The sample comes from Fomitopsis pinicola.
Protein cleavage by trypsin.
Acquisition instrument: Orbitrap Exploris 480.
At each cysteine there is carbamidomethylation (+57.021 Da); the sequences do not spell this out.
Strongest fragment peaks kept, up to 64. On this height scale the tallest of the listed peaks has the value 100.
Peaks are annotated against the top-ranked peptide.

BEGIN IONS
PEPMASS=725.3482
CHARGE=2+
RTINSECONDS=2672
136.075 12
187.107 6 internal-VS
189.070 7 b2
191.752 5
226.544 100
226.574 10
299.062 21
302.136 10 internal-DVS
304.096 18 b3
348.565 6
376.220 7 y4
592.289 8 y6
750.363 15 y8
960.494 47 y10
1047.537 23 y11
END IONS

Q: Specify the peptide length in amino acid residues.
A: Length: 15 residues.

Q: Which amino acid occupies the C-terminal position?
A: K (lysine).

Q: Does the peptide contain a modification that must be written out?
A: The answer is no.

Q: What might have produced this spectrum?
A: GMDVSPLSASESAAK
Est. probability: 99%
Other contenders: none close